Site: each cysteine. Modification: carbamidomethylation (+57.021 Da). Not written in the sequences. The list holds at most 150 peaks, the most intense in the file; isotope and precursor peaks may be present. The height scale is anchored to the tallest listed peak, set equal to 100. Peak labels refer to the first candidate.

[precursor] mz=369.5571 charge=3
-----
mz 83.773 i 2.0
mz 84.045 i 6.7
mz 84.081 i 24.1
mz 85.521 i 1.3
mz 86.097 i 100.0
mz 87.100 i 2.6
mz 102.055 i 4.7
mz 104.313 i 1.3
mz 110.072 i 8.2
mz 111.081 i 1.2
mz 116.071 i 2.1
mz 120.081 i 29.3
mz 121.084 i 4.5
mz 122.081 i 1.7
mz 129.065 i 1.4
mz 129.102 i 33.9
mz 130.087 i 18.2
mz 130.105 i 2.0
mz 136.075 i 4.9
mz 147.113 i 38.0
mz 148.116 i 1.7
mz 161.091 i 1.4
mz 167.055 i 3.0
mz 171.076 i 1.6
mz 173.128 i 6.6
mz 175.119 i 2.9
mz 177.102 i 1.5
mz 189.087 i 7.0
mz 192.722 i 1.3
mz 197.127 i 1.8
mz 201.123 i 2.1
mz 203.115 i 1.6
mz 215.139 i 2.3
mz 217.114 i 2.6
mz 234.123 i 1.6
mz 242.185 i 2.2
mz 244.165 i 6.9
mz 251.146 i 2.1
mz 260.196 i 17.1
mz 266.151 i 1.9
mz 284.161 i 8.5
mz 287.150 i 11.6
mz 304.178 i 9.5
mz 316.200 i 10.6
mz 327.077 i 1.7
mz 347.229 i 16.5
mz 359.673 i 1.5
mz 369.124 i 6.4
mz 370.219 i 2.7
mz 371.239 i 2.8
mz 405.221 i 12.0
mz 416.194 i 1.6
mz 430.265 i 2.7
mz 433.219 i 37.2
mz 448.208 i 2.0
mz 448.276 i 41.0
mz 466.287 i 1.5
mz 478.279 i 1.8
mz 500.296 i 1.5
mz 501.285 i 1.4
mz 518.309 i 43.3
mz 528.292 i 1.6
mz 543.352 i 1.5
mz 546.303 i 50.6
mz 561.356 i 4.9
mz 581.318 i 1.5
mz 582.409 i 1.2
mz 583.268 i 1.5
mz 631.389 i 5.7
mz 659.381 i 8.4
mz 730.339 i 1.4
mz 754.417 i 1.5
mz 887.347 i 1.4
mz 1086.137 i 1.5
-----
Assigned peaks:
84.045: immonium E-H2O
84.081: immonium K-NH3
86.097: immonium L/I
87.100: immonium L/I 13C
102.055: immonium E
120.081: immonium F
121.084: immonium F 13C
129.102: y1-H2O
130.087: y1-NH3
130.105: y1-H2O 13C
147.113: y1
148.116: y1 13C
161.091: internal-TS-CO
171.076: internal-TS-H2O
173.128: internal-SL-CO
189.087: internal-TS
197.127: internal-LT-H2O
201.123: internal-SL
215.139: internal-LT
217.114: b3++
242.185: y2-H2O
260.196: y2
287.150: b2-NH3
304.178: b2
347.229: y3
405.221: a3
416.194: b3-NH3
430.265: y4-H2O
433.219: b3
448.276: y4
518.309: a4
528.292: b4-H2O
543.352: y5-H2O
546.303: b4
561.356: y5
631.389: a5
659.381: b5
Ranking:
- FRELLTSLK | very strong
Chemical formula: C51H87N13O14
Monoisotopic mass: 1105.6495 Da
Mass error: -0.1 ppm
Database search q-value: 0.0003
Neutral mass: 1105.649 Da
Order not fixed by the main ion series: F1-R2

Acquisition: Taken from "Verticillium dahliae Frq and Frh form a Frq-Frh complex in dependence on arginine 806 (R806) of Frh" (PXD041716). Sample origin: Verticillium dahliae JR2. Sample details: strain: JR2; material: mycelium; medium: simulated xylem medium; time: 2 days; extract: GFP pull-down eluate. Digestion was done with trypsin. The instrument in this experiment was Q Exactive HF. Charge deconvolution was applied to those fragments whose charge was readable.